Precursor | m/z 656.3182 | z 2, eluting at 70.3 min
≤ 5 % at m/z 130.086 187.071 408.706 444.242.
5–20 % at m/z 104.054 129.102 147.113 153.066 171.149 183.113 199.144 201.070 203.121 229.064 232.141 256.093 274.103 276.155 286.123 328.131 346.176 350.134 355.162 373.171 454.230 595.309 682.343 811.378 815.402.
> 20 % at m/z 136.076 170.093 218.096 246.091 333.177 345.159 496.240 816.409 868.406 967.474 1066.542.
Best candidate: NMVVGESVYGEK
Certainty: 99%
Could also be: n/a
Mods: none
Elemental formula: C56H90N14O20S
Calculated mass: 1310.6177 Da
Intensity explained: 76%
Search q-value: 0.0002
Taxon: Caenorhabditis elegans
Precursor neutral mass: 1310.622 Da
Residues whose order the peaks leave open: N1-M2
Identified fragments:
* 104.054 = immonium M
* 129.102 = y1-H2O
* 130.086 = y1-NH3
* 136.076 = immonium Y
* 147.113 = y1
* 171.149 = internal VV-CO
* 187.071 = internal GE
* 199.144 = internal VV
* 218.096 = a2
* 229.064 = b2-NH3
* 246.091 = b2
* 256.093 = internal GES-H2O
* 274.103 = internal GES
* 276.155 = y2
* 328.131 = b3-NH3
* 333.177 = y3
* 345.159 = b3
* 350.134 = internal YGE
* 373.171 = internal VGES
* 496.240 = y4
* 595.309 = y5
* 682.343 = y6
* 811.378 = y7
* 868.406 = y8
* 967.474 = y9
* 1066.542 = y10

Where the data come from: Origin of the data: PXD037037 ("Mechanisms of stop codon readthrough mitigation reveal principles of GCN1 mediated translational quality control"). Species in the dataset: Caenorhabditis elegans and Homo sapiens. The protein sample was treated with trypsin for digestion. These are HCD spectra acquired on Q Exactive HF.